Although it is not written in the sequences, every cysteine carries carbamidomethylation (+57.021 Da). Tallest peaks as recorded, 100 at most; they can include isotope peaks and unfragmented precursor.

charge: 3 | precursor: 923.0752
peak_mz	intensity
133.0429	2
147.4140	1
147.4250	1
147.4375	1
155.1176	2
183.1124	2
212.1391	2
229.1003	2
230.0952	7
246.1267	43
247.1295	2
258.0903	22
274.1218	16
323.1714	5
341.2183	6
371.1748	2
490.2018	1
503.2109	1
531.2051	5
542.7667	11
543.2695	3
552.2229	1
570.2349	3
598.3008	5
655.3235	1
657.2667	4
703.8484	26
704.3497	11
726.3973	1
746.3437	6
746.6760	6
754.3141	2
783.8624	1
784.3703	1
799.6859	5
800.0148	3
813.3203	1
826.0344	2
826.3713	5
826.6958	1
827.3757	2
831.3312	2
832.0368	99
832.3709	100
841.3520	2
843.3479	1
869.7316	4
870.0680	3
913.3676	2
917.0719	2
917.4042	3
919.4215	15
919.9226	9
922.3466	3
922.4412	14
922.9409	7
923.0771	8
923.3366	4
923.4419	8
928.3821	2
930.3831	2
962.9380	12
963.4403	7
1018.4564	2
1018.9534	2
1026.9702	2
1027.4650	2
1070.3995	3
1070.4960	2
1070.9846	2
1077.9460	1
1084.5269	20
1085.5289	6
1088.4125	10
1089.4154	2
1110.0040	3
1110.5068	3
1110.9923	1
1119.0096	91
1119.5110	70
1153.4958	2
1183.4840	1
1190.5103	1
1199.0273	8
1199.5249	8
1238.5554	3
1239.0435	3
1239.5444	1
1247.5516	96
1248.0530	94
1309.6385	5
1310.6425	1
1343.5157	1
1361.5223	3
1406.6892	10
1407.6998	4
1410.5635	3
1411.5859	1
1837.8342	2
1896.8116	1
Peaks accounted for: {"832.3709": "y22(3+) 13C", "832.0368": "y22(3+)", "1247.5516": "y22(2+)", "1248.0530": "y22(2+) 13C", "1119.0096": "y20(2+)", "1119.5110": "y20(2+) 13C", "246.1267": "a2", "703.8484": "y12(2+)", "258.0903": "int. PC", "1084.5269": "y9", "274.1218": "b2", "919.4215": "y16(2+)", "962.9380": "y17(2+)", "704.3497": "y12(2+) 13C", "542.7667": "y9(2+)", "1406.6892": "y12", "919.9226": "y16(2+) 13C", "1199.5249": "y21(2+) 13C", "1199.0273": "y21(2+)", "923.0771": "precursor(3+)", "230.0952": "int. PC-28", "963.4403": "y17(2+) 13C", "1085.5289": "y9 13C", "341.2183": "y3", "531.2051": "b4", "799.6859": "y21(3+)", "598.3008": "y5", "1309.6385": "y11", "323.1714": "int. PPQ", "869.7316": "y23(3+)", "657.2667": "int. PCPSQS", "1407.6998": "y12 13C", "1361.5223": "b12", "1110.5068": "y20-18(2+) 13C", "1110.0040": "y20-18(2+)", "1238.5554": "y22-18(2+)", "870.0680": "y23(3+) 13C", "917.4042": "precursor-18(3+) 13C", "800.0148": "y21(3+) 13C", "570.2349": "int. PCPSQ", "543.2695": "y9(2+) 13C", "917.0719": "precursor-18(3+)", "133.0429": "a1", "371.1748": "b3", "1018.4564": "y18-17(2+)", "1026.9702": "y18(2+)", "1837.8342": "y16", "1027.4650": "y18(2+) 13C", "930.3831": "b8", "247.1295": "a2 13C", "1018.9534": "y18-17(2+) 13C", "1183.4840": "b11-18", "843.3479": "b7", "726.3973": "y6", "1343.5157": "b12-18", "783.8624": "y13(2+)", "655.3235": "y11(2+)", "1190.5103": "y21-17(2+)", "503.2109": "a4", "784.3703": "y13(2+) 13C", "1310.6425": "y11 13C"}
Sequence: CLPCPSQSPSSCPPQPCTKPCPPK (prob. 99%)
PTMs: only the fixed ones; Molecular formula: C114H183N33O37S5; Precursor error: -0.7 ppm; Matched intensity: 89%; Cleavages seen: 14 of 23; Order not fixed by the main ion series: P5-S6, P9-S11, P14-Q15, P16-T18, P20-C21, P22-K24

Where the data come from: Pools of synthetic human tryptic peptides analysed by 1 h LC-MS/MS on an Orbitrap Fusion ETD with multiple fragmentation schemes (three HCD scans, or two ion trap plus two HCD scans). Experimental condition: run type: standard. Precursors were fragmented using HCD. The peptides are synthetic standards.